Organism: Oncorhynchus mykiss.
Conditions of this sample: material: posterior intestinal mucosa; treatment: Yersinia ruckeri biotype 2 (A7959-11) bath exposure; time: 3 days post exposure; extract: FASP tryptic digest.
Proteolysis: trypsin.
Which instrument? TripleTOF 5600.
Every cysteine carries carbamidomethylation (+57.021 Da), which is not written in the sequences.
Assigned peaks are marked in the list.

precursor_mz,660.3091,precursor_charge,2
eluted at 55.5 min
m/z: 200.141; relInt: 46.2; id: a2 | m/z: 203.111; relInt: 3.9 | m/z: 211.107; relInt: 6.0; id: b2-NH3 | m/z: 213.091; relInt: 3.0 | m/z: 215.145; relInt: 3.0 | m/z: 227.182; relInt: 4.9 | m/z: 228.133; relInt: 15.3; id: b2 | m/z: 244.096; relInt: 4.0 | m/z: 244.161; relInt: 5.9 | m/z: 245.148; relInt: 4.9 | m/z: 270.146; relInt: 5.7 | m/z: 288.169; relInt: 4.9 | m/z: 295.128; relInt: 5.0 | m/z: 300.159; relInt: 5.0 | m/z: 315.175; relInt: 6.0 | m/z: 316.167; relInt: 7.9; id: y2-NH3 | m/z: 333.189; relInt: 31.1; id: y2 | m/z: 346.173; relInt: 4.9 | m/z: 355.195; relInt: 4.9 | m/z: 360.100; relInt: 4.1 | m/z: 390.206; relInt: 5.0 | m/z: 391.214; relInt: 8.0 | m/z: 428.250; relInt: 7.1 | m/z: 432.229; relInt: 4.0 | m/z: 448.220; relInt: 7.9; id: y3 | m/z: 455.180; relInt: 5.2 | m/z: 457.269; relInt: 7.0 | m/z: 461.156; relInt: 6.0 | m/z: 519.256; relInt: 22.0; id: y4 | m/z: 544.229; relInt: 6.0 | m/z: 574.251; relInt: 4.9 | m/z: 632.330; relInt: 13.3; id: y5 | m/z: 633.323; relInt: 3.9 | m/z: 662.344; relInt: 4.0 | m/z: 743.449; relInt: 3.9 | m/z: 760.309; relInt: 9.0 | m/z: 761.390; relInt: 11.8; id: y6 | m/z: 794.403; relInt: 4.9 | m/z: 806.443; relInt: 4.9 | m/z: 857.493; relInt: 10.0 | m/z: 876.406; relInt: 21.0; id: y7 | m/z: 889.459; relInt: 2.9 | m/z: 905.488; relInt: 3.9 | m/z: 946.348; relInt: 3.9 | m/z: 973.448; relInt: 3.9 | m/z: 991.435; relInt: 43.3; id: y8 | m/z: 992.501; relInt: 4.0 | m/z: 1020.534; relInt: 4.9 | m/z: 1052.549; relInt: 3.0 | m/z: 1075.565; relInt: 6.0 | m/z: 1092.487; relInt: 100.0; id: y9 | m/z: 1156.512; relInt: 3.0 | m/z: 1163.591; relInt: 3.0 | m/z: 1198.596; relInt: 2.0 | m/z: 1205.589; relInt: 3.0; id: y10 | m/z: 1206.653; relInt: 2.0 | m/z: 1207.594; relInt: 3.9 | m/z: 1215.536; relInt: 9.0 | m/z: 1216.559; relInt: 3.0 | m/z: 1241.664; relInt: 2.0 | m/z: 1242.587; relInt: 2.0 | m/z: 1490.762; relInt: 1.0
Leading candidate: NLTDDELADWK (prob. 99%)
Modifications: none | Elemental formula: C57H86N14O22 | Monoisotopic mass: 1318.6041 Da | Mass error: -0.4 ppm | Backbone bonds with an ion: 9 of 10 | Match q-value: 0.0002 | Measured neutral mass: 1318.604 Da | Residues whose order the peaks leave open: W10-K11